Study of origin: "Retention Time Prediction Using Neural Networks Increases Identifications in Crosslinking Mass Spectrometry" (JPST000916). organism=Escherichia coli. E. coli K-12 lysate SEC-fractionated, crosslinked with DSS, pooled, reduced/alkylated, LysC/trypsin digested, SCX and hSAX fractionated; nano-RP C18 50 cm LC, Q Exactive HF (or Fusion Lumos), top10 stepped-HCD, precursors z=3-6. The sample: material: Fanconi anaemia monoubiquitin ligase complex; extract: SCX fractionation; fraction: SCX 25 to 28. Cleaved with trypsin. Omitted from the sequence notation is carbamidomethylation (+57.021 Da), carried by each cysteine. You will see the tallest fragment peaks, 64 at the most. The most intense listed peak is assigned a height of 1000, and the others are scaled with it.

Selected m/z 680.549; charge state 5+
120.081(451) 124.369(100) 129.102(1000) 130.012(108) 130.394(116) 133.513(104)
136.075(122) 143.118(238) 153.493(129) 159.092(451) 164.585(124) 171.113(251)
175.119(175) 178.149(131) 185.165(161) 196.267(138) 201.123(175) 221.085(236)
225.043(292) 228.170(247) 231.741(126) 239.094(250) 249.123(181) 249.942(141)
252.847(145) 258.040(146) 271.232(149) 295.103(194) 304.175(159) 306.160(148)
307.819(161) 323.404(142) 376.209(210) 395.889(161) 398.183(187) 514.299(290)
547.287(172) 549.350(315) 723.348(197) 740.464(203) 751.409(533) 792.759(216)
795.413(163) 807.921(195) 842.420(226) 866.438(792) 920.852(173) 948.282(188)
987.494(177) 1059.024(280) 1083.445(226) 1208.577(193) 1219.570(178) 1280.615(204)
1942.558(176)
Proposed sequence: LGIVKPWNSTWFANTKEFADNLDSDFKVR 0.90
Matched intensity: 36%
Backbone bonds with an ion: 9 of 28
Species: Escherichia coli
Neutral mass: 3397.709 Da
Residues the ladder does not order: L1-G2, I3-W11, F12-N14, K16-D20, N21-L22, S24-D25, F26-V28
Peak labels:
175.119  y1
549.350  y4
751.409  y6
376.209  y6^2+
866.438  y7
547.287  y9^2+
842.420  y14^2+
1059.024  y18^2+
171.113  b2
807.921  b14^2+
143.118  a2
398.183  internal-PWN
120.081  immonium F
159.092  immonium W